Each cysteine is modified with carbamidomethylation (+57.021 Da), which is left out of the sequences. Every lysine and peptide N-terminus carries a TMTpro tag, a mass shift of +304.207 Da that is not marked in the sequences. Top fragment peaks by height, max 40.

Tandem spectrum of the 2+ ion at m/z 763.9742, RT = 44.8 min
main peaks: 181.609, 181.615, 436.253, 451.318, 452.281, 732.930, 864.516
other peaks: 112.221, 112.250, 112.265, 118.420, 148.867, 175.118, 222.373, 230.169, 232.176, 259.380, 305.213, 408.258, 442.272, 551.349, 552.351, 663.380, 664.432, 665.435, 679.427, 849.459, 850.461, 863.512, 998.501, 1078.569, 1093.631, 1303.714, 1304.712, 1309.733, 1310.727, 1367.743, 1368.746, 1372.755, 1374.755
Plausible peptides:
1. FVIPSEVK (probable)
Elemental formula: C60[13C]14H121N11[15N]4O18; Calculated mass: 1525.9365 Da; Bond coverage: 5 of 7; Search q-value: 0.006; Source protein: Bridge-like lipid transfer protein family member 3B (BLTP3B, A0JNW5)
Fragment annotation:
  305.213 whole tag
  451.318 y1
  452.281 b1
  551.349 b2
  664.432 b3
  679.427 y3
  863.512 y5

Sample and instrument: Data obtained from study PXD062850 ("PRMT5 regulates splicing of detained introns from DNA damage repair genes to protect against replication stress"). The sample was prepared from Homo sapiens. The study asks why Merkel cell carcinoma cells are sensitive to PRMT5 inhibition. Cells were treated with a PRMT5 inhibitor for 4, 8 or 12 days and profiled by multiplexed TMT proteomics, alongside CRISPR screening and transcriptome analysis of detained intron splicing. Sample conditions: material: Merkel cell carcinoma cells. Digestion of the proteins employed trypsin. Data were collected with HCD fragmentation on Orbitrap Eclipse.